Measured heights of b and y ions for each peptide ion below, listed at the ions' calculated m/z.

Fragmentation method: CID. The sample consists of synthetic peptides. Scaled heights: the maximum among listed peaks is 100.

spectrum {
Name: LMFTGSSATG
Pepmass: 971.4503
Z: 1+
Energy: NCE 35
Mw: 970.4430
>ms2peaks
mz:479.210; int:8; ion:y6,
mz:493.248; int:3; ion:b4,
mz:550.269; int:8; ion:b5,
mz:580.257; int:31; ion:y7,
mz:637.301; int:13; ion:b6,
mz:724.333; int:16; ion:b7,
mz:727.326; int:45; ion:y8,
mz:795.371; int:90; ion:b8,
mz:858.366; int:10; ion:y9,
mz:896.418; int:100; ion:b9
}

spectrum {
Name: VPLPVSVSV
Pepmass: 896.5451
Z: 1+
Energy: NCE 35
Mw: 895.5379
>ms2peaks
mz:310.213; int:4; ion:b3,
mz:391.219; int:3; ion:y4,
mz:407.265; int:37; ion:b4,
mz:506.334; int:20; ion:b5,
mz:587.340; int:100; ion:y6,
mz:593.366; int:28; ion:b6,
mz:692.434; int:78; ion:b7,
mz:700.424; int:16; ion:y7,
mz:779.466; int:39; ion:b8,
mz:797.477; int:18; ion:y8
}

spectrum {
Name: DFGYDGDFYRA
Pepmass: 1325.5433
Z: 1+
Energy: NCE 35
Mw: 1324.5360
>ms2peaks
mz:556.288; int:31; ion:y4,
mz:728.336; int:55; ion:y6,
mz:843.363; int:1; ion:y7,
mz:917.331; int:1; ion:b8,
mz:1006.427; int:1; ion:y8,
mz:1063.448; int:4; ion:y9,
mz:1210.516; int:100; ion:y10,
mz:1236.496; int:6; ion:b10
}

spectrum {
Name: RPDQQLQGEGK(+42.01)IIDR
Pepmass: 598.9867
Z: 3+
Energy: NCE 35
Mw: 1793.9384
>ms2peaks
mz:175.119; int:5; ion:y1,
mz:185.098; int:5; ion:b3++,
mz:254.161; int:10; ion:b2,
mz:258.661; int:2; ion:y4++,
mz:290.146; int:42; ion:y2,
mz:313.156; int:6; ion:b5++,
mz:343.713; int:8; ion:y5++,
mz:369.188; int:2; ion:b3,
mz:369.698; int:51; ion:b6++,
mz:372.224; int:12; ion:y6++,
mz:403.230; int:52; ion:y3,
mz:433.728; int:90; ion:b7++,
mz:436.745; int:4; ion:y7++,
mz:462.238; int:14; ion:b8++,
mz:465.256; int:32; ion:y8++,
mz:497.247; int:7; ion:b4,
mz:516.314; int:54; ion:y4,
mz:526.760; int:90; ion:b9++,
mz:529.285; int:26; ion:y9++,
mz:555.270; int:22; ion:b10++,
mz:585.828; int:5; ion:y10++,
mz:625.305; int:27; ion:b5,
mz:640.323; int:70; ion:b11++,
mz:649.857; int:5; ion:y11++,
mz:686.420; int:14; ion:y5,
mz:696.865; int:87; ion:b12++,
mz:713.886; int:2; ion:y12++,
mz:738.389; int:31; ion:b6,
mz:743.441; int:78; ion:y6,
mz:753.407; int:100; ion:b13++,
mz:771.400; int:10; ion:y13++,
mz:810.921; int:25; ion:b14++,
mz:866.448; int:33; ion:b7,
mz:872.484; int:12; ion:y7,
mz:923.469; int:6; ion:b8,
mz:929.505; int:73; ion:y8,
mz:1052.512; int:7; ion:b9,
mz:1057.564; int:18; ion:y9,
mz:1109.533; int:4; ion:b10,
mz:1170.648; int:1; ion:y10
}

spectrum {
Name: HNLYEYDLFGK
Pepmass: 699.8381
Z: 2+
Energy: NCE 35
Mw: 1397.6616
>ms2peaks
mz:204.134; int:3; ion:y2,
mz:252.109; int:33; ion:b2,
mz:351.203; int:18; ion:y3,
mz:365.193; int:17; ion:b3,
mz:464.287; int:48; ion:y4,
mz:524.740; int:2; ion:b8++,
mz:528.257; int:10; ion:b4,
mz:574.287; int:1; ion:y9++,
mz:579.314; int:10; ion:y5,
mz:598.275; int:1; ion:b9++,
mz:626.785; int:3; ion:b10++,
mz:631.309; int:1; ion:y10++,
mz:657.299; int:20; ion:b5,
mz:742.377; int:27; ion:y6,
mz:820.362; int:8; ion:b6,
mz:871.420; int:33; ion:y7,
mz:935.389; int:56; ion:b7,
mz:1034.483; int:94; ion:y8,
mz:1048.473; int:29; ion:b8,
mz:1147.567; int:100; ion:y9,
mz:1195.542; int:28; ion:b9,
mz:1252.563; int:9; ion:b10,
mz:1261.610; int:82; ion:y10
}

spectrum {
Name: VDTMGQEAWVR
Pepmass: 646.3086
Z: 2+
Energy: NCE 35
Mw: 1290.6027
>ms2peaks
mz:215.103; int:6; ion:b2,
mz:274.187; int:20; ion:y2,
mz:316.150; int:20; ion:b3,
mz:330.677; int:5; ion:y5++,
mz:394.706; int:3; ion:y6++,
mz:423.217; int:3; ion:y7++,
mz:447.191; int:14; ion:b4,
mz:460.267; int:56; ion:y3,
mz:488.737; int:8; ion:y8++,
mz:504.212; int:7; ion:b5,
mz:531.304; int:36; ion:y4,
mz:539.261; int:51; ion:y9++,
mz:596.774; int:14; ion:y10++,
mz:632.271; int:22; ion:b6,
mz:660.346; int:40; ion:y5,
mz:761.313; int:15; ion:b7,
mz:788.405; int:26; ion:y6,
mz:832.351; int:28; ion:b8,
mz:845.426; int:100; ion:y7,
mz:976.467; int:23; ion:y8,
mz:1018.430; int:19; ion:b9,
mz:1077.515; int:20; ion:y9,
mz:1117.498; int:21; ion:b10,
mz:1192.542; int:3; ion:y10
}

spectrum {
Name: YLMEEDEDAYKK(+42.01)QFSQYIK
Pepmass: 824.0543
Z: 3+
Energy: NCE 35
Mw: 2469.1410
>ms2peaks
mz:277.155; int:9; ion:b2,
mz:408.195; int:2; ion:b3,
mz:423.260; int:1; ion:y3,
mz:537.238; int:3; ion:b4,
mz:542.295; int:2; ion:y8++,
mz:551.319; int:1; ion:y4,
mz:606.343; int:7; ion:y9++,
mz:638.351; int:6; ion:y5,
mz:666.280; int:2; ion:b5,
mz:687.874; int:5; ion:y10++,
mz:723.393; int:6; ion:y11++,
mz:779.343; int:4; ion:b12++,
mz:781.307; int:8; ion:b6,
mz:785.419; int:8; ion:y6,
mz:843.372; int:4; ion:b13++,
mz:845.428; int:8; ion:y13++,
mz:902.941; int:11; ion:y14++,
mz:913.478; int:4; ion:y7,
mz:916.906; int:2; ion:b14++,
mz:960.422; int:1; ion:b15++,
mz:967.463; int:18; ion:y15++,
mz:1024.451; int:4; ion:b16++,
mz:1025.377; int:4; ion:b8,
mz:1031.984; int:62; ion:y16++,
mz:1083.583; int:4; ion:y8,
mz:1096.414; int:3; ion:b9,
mz:1097.504; int:100; ion:y17++,
mz:1105.983; int:3; ion:b17++,
mz:1154.046; int:12; ion:y18++,
mz:1162.525; int:10; ion:b18++,
mz:1259.477; int:3; ion:b10,
mz:1387.572; int:1; ion:b11
}

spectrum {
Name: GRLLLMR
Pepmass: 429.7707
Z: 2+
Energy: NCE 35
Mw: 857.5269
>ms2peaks
mz:175.119; int:45; ion:y1,
mz:214.130; int:15; ion:b2,
mz:306.159; int:16; ion:y2,
mz:323.209; int:5; ion:y5++,
mz:327.214; int:5; ion:b3,
mz:342.715; int:2; ion:b6++,
mz:401.260; int:16; ion:y6++,
mz:419.243; int:28; ion:y3,
mz:440.298; int:12; ion:b4,
mz:532.328; int:39; ion:y4,
mz:553.382; int:50; ion:b5,
mz:645.412; int:100; ion:y5,
mz:684.423; int:93; ion:b6
}